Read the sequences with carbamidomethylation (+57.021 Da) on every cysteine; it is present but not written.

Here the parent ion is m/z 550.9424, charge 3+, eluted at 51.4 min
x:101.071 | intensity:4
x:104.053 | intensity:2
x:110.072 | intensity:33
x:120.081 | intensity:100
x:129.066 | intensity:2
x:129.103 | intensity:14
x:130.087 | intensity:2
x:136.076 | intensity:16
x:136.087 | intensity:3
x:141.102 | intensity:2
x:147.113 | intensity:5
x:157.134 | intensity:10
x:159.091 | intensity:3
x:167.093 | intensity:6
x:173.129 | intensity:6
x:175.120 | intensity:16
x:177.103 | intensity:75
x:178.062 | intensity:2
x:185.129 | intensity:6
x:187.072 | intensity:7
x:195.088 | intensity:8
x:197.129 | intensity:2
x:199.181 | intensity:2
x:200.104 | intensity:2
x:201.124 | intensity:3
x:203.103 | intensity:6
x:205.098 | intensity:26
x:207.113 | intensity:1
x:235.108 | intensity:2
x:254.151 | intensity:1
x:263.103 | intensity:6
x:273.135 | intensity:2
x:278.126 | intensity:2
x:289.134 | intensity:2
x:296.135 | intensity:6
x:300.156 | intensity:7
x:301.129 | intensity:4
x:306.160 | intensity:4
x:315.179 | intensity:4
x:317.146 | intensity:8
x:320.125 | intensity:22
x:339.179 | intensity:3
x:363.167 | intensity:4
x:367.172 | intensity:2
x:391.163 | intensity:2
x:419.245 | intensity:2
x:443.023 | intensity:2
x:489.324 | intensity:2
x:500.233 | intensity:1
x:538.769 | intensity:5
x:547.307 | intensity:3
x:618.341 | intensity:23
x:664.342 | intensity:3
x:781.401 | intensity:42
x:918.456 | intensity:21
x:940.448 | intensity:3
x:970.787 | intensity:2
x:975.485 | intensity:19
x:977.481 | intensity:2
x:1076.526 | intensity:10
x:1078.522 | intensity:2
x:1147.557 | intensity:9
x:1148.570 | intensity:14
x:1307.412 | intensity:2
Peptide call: GFDAIATGHYAQIMR (99%)
Modified residues: none | Monoisotopic mass: 1649.7984 Da | Precursor error: +4.2 ppm | Intensity explained: 84% | Cleavages seen: 13 of 14 | Stretches of unproven order: G1-F2
Peaks accounted for:
ion	m/z
imm Q	101.071
imm M	104.053
imm H	110.072
imm F	120.081
imm Y	136.076
internal AI-CO	157.134
internal GH-CO	167.093
y(1)	175.120
a(2)	177.103
internal AI	185.129
internal DA	187.072
internal GH	195.088
internal AQ	200.104
b(2)	205.098
internal YA-CO	207.113
internal YA	235.108
internal FD	263.103
internal HY-CO	273.135
internal TGH-H2O	278.126
y(2)-NH3	289.134
internal TGH	296.135
internal DAI	300.156
internal HY	301.129
y(2)	306.160
b(3)	320.125
a(4)	363.167
internal ATGH	367.172
b(4)	391.163
y(3)	419.245
y(9)(2+)	538.769
y(4)	547.307
y(5)	618.341
y(6)	781.401
y(7)	918.456
y(8)	975.485
y(9)	1076.526
y(10)	1147.557

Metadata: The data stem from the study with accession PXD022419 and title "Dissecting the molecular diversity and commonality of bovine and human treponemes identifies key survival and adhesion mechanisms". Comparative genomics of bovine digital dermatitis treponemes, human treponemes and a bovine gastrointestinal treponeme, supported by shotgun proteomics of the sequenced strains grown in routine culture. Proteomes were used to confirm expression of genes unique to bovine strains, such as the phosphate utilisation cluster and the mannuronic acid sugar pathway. Experimental condition: material: cell pellet. Enzymatic digestion was performed using trypsin. Mass spectrometer used: Q Exactive.